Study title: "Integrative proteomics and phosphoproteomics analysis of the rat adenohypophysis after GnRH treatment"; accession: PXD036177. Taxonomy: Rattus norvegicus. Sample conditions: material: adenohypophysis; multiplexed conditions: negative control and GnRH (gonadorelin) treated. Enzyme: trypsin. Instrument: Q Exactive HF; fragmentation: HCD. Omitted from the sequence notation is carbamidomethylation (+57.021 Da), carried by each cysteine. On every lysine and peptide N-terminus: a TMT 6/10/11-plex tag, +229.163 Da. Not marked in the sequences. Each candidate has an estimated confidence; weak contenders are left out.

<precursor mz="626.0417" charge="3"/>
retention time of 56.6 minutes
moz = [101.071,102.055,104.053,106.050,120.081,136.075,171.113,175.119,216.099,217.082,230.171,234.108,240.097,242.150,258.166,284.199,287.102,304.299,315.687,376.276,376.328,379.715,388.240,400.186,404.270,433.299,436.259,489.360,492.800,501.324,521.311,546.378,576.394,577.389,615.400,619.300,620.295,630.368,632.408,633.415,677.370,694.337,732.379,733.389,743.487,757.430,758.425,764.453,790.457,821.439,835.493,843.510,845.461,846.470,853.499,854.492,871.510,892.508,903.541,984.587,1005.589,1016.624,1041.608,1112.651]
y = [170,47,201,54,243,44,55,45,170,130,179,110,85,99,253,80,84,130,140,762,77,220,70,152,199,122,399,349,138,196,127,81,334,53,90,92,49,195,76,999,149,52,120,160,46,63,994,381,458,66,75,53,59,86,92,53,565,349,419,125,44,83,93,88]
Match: SALEQLLGAMGSLK
Estimated probability: 99%
Error: +6.8 ppm; Backbone bonds with an ion: 12 of 13; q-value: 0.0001; Protein's organism: Rattus norvegicus; Precursor neutral mass: 1875.103 Da
Annotated peaks:
ion	m/z
y1	376.276
y2	489.360
y3	576.394
y4	633.415
y5	764.453
y6	835.493
y7	892.508
y8	1005.589
b2	388.240
b3	501.324
b4	630.368
b5	758.425
b6	871.510
b7	984.587
b8	1041.608
b9	1112.651
y4-H2O	615.400
b6-H2O	853.499
b6-NH3	854.492
a6	843.510
int LG	171.113
int QL	242.150
int LLG	284.199
imm. Q	101.071
imm. E	102.055
imm. M	104.053
whole tag	230.171